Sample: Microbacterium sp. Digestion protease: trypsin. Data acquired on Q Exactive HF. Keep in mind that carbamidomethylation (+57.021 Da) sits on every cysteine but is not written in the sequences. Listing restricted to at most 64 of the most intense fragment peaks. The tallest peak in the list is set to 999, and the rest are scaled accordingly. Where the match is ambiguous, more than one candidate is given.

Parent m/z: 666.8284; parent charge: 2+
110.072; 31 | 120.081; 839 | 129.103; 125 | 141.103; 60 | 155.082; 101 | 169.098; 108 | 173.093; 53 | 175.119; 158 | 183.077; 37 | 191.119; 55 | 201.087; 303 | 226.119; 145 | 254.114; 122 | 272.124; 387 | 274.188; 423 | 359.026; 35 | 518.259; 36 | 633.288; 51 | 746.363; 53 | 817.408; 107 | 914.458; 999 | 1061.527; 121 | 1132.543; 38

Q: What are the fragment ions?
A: 175.119 y1 +R; 274.188 y2 +V; 518.259 y4 +ED; 633.288 y5 +D; 746.363 y6 +L; 817.408 y7 +A; 914.458 y8 +P; 1061.527 y9 +F; 201.087 b2 +EA; 272.124 b3 +A; 183.077 b2-H2O; 254.114 b3-H2O; 173.093 a2; 141.103 int(PA-CO); 169.098 int(PA); 120.081 imm F

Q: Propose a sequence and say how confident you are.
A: EAAFPALDEDVR 0.99

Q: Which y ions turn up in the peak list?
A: y1, y2, y4, y5, y6, y7, y8 and y9.